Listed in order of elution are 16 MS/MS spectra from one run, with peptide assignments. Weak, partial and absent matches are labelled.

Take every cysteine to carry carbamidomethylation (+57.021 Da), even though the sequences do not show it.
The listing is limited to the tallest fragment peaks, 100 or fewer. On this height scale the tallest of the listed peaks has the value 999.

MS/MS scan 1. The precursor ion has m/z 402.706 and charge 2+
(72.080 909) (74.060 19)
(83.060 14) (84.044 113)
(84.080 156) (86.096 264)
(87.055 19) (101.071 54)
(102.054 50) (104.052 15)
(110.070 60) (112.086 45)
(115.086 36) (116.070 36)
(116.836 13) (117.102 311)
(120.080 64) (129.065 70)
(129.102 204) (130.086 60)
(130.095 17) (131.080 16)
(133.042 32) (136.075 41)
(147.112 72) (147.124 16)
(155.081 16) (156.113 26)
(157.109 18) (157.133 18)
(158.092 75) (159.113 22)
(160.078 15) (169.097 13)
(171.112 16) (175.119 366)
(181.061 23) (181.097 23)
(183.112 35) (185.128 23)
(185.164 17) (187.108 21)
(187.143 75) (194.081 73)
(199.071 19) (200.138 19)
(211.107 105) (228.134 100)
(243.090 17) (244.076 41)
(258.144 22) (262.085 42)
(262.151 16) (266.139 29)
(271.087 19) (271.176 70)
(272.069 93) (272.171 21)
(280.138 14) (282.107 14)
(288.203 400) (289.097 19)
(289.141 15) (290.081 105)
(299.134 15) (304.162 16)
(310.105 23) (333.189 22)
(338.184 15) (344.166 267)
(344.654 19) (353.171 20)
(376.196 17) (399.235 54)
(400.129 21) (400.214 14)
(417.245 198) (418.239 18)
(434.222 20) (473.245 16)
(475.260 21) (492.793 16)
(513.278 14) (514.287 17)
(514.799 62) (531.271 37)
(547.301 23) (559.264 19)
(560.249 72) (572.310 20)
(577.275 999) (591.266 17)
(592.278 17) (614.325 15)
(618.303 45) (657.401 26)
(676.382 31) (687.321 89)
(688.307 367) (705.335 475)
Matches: {"VSSPCVR": 0.50}
Matched peaks: [(72.080, "immonium V"), (112.086, "immonium R-NH3"), (133.042, "immonium C(cam)"), (157.109, "y1-H2O"), (158.092, "y1-NH3"), (159.113, "a2"), (169.097, "b2-H2O"), (175.119, "y1"), (187.108, "b2"), (266.139, "y4(2+)"), (344.166, "y6-H2O(2+)"), (344.654, "y6-NH3(2+)"), (353.171, "y6(2+)"), (434.222, "y3"), (531.271, "y4"), (618.303, "y5"), (687.321, "y6-H2O"), (688.307, "y6-NH3"), (705.335, "y6")]

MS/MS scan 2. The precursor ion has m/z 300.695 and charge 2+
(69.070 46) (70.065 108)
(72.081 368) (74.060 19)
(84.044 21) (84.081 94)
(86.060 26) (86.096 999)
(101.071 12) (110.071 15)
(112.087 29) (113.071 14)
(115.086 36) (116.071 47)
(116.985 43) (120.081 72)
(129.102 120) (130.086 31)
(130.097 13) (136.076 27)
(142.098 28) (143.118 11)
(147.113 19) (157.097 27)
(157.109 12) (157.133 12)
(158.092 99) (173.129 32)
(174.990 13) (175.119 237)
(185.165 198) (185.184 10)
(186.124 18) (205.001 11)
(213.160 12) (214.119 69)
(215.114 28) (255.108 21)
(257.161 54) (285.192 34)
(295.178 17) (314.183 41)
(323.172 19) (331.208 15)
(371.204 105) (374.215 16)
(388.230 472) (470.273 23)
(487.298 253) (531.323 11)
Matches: unassigned

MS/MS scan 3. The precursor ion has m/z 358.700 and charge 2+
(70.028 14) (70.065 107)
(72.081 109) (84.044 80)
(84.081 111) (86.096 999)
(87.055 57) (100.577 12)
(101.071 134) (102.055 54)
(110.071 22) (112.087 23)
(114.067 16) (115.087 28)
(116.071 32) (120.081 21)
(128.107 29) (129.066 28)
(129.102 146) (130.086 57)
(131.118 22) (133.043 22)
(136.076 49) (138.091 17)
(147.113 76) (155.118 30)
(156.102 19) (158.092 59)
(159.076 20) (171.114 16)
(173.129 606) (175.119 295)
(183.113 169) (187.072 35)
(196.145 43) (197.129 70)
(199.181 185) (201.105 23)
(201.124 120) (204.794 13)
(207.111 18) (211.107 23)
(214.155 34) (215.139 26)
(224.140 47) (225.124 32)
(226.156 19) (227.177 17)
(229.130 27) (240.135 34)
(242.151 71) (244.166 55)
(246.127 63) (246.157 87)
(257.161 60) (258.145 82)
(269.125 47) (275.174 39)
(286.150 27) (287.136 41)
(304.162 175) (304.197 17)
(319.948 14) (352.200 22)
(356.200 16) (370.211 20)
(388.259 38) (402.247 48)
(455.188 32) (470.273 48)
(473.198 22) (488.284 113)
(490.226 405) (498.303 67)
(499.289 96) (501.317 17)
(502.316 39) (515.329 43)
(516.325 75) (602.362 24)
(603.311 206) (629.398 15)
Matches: no confident match

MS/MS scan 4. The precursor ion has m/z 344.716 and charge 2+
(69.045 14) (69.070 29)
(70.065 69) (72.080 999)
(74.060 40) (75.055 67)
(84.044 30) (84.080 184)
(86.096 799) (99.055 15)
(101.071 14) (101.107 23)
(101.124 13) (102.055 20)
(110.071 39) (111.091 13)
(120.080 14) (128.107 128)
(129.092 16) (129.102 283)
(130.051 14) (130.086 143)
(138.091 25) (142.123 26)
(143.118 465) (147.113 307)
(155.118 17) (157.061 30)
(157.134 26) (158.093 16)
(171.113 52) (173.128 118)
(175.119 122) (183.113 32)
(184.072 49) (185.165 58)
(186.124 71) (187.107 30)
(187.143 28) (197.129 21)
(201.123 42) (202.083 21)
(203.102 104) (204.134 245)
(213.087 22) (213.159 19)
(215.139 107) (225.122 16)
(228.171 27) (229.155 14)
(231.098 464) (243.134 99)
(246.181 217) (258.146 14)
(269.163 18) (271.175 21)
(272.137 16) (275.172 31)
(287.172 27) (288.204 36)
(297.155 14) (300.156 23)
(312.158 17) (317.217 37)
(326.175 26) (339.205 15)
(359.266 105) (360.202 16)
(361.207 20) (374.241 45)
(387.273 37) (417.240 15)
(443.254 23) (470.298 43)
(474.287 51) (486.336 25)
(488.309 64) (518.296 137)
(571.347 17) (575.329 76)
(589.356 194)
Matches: unidentified

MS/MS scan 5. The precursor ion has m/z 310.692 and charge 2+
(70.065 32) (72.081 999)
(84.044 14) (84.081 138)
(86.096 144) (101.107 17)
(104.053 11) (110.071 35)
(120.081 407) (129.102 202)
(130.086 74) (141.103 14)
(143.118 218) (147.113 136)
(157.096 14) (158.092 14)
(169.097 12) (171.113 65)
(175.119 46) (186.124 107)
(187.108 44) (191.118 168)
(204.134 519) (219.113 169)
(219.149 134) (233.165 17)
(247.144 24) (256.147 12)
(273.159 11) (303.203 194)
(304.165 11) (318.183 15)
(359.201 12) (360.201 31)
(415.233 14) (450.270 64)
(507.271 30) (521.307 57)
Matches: no reliable match

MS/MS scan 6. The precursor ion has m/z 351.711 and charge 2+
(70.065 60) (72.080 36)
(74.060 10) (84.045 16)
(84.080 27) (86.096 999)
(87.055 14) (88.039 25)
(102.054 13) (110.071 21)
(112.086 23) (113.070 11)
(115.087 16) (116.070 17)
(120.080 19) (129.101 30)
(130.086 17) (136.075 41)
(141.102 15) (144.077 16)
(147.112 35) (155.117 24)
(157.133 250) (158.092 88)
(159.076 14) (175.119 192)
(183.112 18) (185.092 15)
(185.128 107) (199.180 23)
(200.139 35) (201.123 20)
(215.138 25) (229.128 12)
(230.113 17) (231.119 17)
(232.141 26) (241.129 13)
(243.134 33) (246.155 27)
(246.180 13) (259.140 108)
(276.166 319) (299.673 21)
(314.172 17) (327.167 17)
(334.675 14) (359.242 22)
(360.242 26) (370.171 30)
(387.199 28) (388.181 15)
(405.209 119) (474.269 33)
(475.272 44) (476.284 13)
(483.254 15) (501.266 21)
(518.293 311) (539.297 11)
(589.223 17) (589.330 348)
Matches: unassigned

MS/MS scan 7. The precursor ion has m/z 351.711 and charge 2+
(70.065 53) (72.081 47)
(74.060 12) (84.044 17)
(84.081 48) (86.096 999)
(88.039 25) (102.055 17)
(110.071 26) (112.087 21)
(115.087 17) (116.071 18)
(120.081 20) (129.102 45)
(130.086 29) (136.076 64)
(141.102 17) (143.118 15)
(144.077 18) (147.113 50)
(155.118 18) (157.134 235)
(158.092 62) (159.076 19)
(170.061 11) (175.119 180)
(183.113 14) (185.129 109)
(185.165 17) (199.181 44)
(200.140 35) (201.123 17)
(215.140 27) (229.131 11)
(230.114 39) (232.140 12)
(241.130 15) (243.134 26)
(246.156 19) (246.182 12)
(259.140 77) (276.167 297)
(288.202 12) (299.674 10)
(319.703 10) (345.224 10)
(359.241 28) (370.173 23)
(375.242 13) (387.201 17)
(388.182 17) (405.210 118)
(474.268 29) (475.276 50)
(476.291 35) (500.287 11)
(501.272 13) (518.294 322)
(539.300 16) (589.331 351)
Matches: no reliable match

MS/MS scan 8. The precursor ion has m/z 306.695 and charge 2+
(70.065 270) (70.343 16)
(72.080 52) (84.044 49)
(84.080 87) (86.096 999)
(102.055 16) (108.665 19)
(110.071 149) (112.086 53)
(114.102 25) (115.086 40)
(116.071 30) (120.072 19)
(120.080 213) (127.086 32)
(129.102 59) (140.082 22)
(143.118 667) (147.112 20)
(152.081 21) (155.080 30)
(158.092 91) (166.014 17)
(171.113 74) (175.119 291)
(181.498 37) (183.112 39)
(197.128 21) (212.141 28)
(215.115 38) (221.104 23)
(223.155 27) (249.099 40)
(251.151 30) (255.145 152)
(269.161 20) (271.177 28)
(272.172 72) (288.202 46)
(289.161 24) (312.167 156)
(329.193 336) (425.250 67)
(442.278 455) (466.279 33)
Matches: not identified

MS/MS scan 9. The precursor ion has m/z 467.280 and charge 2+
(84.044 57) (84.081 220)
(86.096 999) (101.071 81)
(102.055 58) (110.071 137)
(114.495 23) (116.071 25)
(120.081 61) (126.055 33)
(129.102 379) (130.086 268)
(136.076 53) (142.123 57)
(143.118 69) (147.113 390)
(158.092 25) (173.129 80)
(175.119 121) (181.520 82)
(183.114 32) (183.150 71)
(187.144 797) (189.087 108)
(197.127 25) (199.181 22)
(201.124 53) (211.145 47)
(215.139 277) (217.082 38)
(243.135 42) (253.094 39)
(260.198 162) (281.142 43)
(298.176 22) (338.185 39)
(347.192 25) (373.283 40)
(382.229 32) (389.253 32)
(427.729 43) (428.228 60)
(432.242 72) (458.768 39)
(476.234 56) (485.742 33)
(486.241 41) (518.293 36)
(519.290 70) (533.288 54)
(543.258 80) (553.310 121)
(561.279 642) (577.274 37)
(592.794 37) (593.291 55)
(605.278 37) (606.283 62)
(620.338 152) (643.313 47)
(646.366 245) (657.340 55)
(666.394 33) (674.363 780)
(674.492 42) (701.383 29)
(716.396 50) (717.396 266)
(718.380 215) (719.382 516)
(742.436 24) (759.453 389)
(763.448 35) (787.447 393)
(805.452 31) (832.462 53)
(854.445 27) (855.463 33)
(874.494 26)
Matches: {"RQFELLK": 0.30}
Matched peaks: [(84.044, "immonium E-H2O"), (84.081, "immonium K-NH3"), (86.096, "immonium L/I"), (101.071, "immonium Q"), (102.055, "immonium E"), (120.081, "immonium F"), (129.102, "y1-H2O"), (130.086, "y1-NH3"), (147.113, "y1"), (243.135, "EL internal"), (260.198, "y2"), (281.142, "b4(2+)"), (373.283, "y3"), (458.768, "p-NH3(2+)"), (533.288, "a4"), (561.279, "b4"), (646.366, "a5"), (657.340, "b5-NH3"), (674.363, "b5"), (759.453, "a6"), (787.447, "b6")]
Probably co-isolated: LTVDDHAQETLR/3 at m/z 466.57, with y1 175.119, b2 215.139, y3 389.253, y4 518.293, y6 717.396, y7 854.445

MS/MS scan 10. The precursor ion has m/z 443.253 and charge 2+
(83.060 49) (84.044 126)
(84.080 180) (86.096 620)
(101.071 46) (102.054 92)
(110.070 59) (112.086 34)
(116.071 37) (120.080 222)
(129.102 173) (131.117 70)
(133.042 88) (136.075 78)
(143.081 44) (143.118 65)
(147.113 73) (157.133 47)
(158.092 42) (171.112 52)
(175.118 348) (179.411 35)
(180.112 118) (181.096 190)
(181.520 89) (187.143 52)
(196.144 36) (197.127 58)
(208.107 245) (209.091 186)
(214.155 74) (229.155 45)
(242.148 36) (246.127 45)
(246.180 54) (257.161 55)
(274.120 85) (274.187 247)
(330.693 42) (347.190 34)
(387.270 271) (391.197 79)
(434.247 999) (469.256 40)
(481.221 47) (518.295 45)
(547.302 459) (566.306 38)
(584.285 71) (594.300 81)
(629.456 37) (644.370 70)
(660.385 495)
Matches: {"QPLCIVR": 0.95}
Mods: only the fixed ones | Calculated monoisotopic mass: 884.4902 Da | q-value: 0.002 | Organism: Toxoplasma gondii
Matched peaks: [(84.044, "immonium Q-NH3"), (86.096, "immonium L/I"), (101.071, "a1"), (112.086, "immonium R-NH3"), (133.042, "immonium C(cam)"), (158.092, "y1-NH3"), (175.118, "y1"), (208.107, "b2-H2O"), (209.091, "b2-NH3"), (246.127, "LC-CO internal"), (257.161, "y2-NH3"), (274.120, "LC internal"), (274.187, "y2"), (330.693, "y5(2+)"), (387.270, "y3"), (434.247, "p-H2O(2+)"), (481.221, "b4-H2O"), (547.302, "y4"), (594.300, "b5-H2O"), (660.385, "y5")]

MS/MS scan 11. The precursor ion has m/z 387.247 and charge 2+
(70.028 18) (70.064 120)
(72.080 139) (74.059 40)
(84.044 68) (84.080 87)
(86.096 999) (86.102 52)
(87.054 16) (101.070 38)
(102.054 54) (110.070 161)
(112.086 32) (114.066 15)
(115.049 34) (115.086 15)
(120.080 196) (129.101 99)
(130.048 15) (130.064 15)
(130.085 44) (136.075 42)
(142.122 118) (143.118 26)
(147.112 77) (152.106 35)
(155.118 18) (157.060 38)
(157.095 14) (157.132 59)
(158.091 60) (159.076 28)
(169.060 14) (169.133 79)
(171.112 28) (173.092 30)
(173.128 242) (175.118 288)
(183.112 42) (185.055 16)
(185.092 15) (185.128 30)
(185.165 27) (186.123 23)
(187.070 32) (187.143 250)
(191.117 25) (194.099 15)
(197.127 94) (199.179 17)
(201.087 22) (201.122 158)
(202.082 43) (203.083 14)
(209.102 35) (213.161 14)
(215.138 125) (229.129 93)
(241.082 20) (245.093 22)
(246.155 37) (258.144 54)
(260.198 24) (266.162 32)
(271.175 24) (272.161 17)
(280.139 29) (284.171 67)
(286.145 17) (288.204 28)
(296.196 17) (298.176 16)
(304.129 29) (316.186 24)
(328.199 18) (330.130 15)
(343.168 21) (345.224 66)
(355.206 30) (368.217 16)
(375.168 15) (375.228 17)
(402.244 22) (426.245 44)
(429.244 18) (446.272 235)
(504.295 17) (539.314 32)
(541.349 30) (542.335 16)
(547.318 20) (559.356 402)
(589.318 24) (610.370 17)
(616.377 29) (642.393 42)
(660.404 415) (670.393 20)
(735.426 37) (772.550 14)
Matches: {"ITLTVAR": 0.98}
Mods: none | Calculated monoisotopic mass: 772.4807 Da | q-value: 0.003 | Organism: Toxoplasma gondii
Matched peaks: [(72.080, "immonium V"), (74.059, "immonium T"), (86.096, "immonium L/I"), (112.086, "immonium R-NH3"), (143.118, "VA-CO internal"), (158.091, "y1-NH3"), (171.112, "VA internal"), (173.128, "TV-CO internal"), (175.118, "y1"), (183.112, "TV-H2O internal"), (187.143, "a2"), (197.127, "b2-H2O"), (201.122, "TV internal"), (215.138, "b2"), (229.129, "y2-NH3"), (246.155, "y2"), (271.175, "y5-H2O(2+)"), (272.161, "TVA internal"), (298.176, "TLT-H2O internal"), (316.186, "TLT internal"), (328.199, "y3-NH3"), (345.224, "y3"), (429.244, "y4-NH3"), (446.272, "y4"), (541.349, "y5-H2O"), (542.335, "y5-NH3"), (559.356, "y5"), (642.393, "y6-H2O"), (660.404, "y6")]

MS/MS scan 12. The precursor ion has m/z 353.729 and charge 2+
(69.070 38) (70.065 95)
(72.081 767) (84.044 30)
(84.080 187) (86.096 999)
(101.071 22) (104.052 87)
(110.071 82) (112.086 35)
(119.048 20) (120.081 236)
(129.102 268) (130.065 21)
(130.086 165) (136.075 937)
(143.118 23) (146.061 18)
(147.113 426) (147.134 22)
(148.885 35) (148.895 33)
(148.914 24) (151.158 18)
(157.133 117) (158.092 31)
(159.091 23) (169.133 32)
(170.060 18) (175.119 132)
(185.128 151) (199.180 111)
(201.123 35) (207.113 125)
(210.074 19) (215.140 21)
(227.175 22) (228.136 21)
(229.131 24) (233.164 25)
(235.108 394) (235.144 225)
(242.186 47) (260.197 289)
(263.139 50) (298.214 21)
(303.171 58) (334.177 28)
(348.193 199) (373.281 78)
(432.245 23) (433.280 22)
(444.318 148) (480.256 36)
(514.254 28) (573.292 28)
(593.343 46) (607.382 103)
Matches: no peptide assigned

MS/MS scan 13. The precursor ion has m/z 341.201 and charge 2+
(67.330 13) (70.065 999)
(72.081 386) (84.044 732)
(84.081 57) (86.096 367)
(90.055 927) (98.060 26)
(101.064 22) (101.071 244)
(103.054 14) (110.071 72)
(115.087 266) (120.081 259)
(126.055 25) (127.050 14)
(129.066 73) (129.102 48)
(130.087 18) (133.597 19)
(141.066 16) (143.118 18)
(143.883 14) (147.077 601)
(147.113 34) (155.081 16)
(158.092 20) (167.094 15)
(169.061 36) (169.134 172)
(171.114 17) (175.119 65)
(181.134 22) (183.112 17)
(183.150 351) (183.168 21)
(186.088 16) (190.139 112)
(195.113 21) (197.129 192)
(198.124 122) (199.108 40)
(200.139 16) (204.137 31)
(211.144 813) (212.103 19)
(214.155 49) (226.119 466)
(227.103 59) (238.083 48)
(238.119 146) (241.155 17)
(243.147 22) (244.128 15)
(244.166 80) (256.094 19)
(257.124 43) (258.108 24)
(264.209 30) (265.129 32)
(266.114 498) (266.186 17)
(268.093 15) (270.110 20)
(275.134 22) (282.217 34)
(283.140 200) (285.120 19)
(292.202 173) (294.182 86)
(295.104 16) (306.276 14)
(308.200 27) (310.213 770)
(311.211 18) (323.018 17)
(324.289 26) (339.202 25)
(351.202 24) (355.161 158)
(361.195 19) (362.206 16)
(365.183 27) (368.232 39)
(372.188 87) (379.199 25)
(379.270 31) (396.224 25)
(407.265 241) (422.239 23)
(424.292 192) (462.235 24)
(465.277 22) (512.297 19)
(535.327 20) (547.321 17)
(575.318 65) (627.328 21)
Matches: {"LPVPQGA": 0.50}
Matched peaks: [(70.065, "immonium P"), (72.081, "immonium V"), (84.044, "immonium Q-NH3"), (86.096, "immonium L/I"), (90.055, "y1"), (101.071, "immonium Q"), (129.066, "y2-H2O"), (147.077, "y2"), (158.092, "QG-CO internal"), (169.134, "PV-CO internal"), (183.150, "a2"), (186.088, "QG internal"), (197.129, "PV internal"), (198.124, "PQ-CO internal"), (211.144, "b2"), (226.119, "PQ internal"), (257.124, "y3-H2O"), (258.108, "y3-NH3"), (275.134, "y3"), (282.217, "a3"), (283.140, "PQG internal"), (292.202, "b3-H2O"), (294.182, "PVP internal"), (310.213, "b3"), (355.161, "y4-NH3"), (372.188, "y4"), (379.270, "a4"), (407.265, "b4"), (422.239, "PVPQ internal"), (535.327, "b5"), (575.318, "b6-NH3")]

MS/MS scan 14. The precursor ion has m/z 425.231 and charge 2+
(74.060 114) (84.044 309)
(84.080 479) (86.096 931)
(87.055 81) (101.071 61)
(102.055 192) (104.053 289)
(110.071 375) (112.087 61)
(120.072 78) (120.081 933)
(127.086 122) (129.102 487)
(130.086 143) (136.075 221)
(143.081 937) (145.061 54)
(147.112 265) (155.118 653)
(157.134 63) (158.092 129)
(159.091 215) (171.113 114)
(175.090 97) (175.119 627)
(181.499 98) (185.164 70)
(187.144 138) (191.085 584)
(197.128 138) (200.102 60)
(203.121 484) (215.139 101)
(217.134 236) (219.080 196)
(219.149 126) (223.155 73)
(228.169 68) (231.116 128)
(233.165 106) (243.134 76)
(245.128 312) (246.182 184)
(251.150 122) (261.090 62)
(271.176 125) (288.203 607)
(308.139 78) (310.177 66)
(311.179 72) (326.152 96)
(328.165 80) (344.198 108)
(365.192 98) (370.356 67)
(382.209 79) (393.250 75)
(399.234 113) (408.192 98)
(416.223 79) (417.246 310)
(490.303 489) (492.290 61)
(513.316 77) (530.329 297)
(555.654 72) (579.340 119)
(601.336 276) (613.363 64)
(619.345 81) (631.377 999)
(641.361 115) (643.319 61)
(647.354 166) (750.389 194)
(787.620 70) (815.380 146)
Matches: {"VMEPFVK": 0.95}
Mods: none | Calculated monoisotopic mass: 848.4466 Da | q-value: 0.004 | Organism: Toxoplasma gondii
Matched peaks: [(84.044, "immonium E-H2O"), (84.080, "immonium K-NH3"), (102.055, "immonium E"), (104.053, "immonium M"), (120.081, "immonium F"), (129.102, "y1-H2O"), (130.086, "y1-NH3"), (147.112, "y1"), (203.121, "a2"), (228.169, "y2-H2O"), (231.116, "b2"), (246.182, "y2"), (310.177, "y5(2+)"), (344.198, "PFV internal"), (393.250, "y3"), (416.223, "p-H2O(2+)"), (490.303, "y4"), (601.336, "y5-H2O"), (619.345, "y5"), (750.389, "y6")]

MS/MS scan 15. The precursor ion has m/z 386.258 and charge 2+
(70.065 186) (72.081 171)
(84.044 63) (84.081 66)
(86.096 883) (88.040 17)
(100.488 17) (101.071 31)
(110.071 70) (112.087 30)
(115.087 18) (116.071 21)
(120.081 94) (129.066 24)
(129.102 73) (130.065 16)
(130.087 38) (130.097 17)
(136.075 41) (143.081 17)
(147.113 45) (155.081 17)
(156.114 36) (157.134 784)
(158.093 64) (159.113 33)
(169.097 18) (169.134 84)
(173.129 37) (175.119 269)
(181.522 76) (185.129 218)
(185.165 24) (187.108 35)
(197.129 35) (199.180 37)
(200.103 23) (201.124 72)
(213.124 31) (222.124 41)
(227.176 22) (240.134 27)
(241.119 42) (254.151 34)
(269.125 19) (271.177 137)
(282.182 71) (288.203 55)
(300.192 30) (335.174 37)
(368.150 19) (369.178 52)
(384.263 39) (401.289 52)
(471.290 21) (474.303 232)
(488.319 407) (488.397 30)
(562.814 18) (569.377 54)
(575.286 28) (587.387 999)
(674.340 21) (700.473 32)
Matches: {"AIVSLLR": 0.70, "ALVSLLR": 0.25}
Matched peaks under the best match: [(72.081, "immonium V"), (86.096, "immonium L/I"), (112.087, "immonium R-NH3"), (157.134, "a2"), (158.093, "y1-NH3"), (159.113, "VS-CO internal"), (169.097, "VS-H2O internal"), (173.129, "SL-CO internal"), (175.119, "y1"), (185.129, "b2"), (187.108, "VS internal"), (199.180, "LL-CO internal"), (201.124, "SL internal"), (227.176, "LL internal"), (271.177, "y2-NH3"), (282.182, "IVS-H2O internal"), (288.203, "y2"), (300.192, "IVS internal"), (384.263, "y3-NH3"), (401.289, "y3"), (471.290, "y4-NH3"), (488.319, "y4"), (569.377, "y5-H2O"), (587.387, "y5"), (700.473, "y6")]

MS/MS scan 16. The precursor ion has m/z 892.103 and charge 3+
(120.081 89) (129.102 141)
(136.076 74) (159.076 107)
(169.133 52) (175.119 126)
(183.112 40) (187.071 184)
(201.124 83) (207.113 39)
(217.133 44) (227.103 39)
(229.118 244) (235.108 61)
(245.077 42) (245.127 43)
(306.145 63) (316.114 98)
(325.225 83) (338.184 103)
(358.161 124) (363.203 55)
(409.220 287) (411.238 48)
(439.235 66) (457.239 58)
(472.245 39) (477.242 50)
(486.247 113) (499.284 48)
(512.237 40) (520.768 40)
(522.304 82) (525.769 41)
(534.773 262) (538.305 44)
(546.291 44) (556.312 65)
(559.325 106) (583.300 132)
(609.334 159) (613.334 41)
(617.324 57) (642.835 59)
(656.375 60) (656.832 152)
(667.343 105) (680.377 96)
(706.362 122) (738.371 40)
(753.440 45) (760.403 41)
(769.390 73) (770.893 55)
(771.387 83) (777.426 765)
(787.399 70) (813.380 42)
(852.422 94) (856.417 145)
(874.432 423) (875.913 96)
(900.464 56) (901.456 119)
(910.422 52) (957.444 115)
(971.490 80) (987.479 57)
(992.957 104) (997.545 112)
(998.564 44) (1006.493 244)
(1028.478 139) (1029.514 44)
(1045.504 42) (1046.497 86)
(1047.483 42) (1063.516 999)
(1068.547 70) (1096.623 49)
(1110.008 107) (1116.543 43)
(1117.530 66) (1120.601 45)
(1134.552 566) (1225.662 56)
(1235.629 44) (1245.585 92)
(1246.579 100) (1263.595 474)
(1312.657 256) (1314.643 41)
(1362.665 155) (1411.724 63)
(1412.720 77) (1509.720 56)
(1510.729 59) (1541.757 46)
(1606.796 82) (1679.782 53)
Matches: {"GEEPVKFSPPPFVEAGDNPASIAYR": 0.90}
Mods: none | Calculated monoisotopic mass: 2673.3075 Da
Matched peaks: [(120.081, "immonium F"), (136.076, "immonium Y"), (159.076, "a2"), (175.119, "y1"), (183.112, "SI-H2O internal"), (187.071, "b2"), (201.124, "SI internal"), (207.113, "FS-CO internal"), (217.133, "PF-CO internal"), (227.103, "EP internal"), (229.118, "VE internal"), (235.108, "FS internal"), (245.127, "PF internal"), (316.114, "b3"), (325.225, "PVK internal"), (338.184, "y2"), (363.203, "KFS internal"), (409.220, "y3"), (439.235, "PPPF internal"), (477.242, "b9-H2O(2+)"), (486.247, "b9(2+)"), (512.237, "b5"), (522.304, "y4"), (525.769, "b10-H2O(2+)"), (534.773, "b10(2+)"), (538.305, "PPPFV internal"), (559.325, "PVKFS internal"), (583.300, "b11(2+)"), (609.334, "y5"), (656.375, "PVKFSP internal"), (656.832, "b12(2+)"), (667.343, "PPPFVE internal"), (680.377, "y6"), (706.362, "b13(2+)"), (760.403, "y7-NH3"), (769.390, "b7-H2O"), (770.893, "b14(2+)"), (777.426, "y7"), (787.399, "b7"), (852.422, "y16(2+)"), (856.417, "b8-H2O"), (874.432, "b8"), (971.490, "b9"), (1006.493, "y9"), (1045.504, "y10-H2O"), (1046.497, "y10-NH3"), (1063.516, "y10"), (1068.547, "b10"), (1116.543, "y11-H2O"), (1117.530, "y11-NH3"), (1134.552, "y11"), (1235.629, "y23-H2O(2+)"), (1245.585, "y12-H2O"), (1246.579, "y12-NH3"), (1263.595, "y12"), (1312.657, "b12"), (1362.665, "y13"), (1411.724, "b13"), (1412.720, "b13 13C"), (1509.720, "y14"), (1510.729, "y14 13C"), (1606.796, "y15")]

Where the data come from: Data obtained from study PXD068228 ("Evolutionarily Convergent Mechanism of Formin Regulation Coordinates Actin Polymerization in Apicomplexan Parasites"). Sample species: Toxoplasma gondii ME49. Proteins were cut into peptides with trypsin. Data acquired on Orbitrap Eclipse.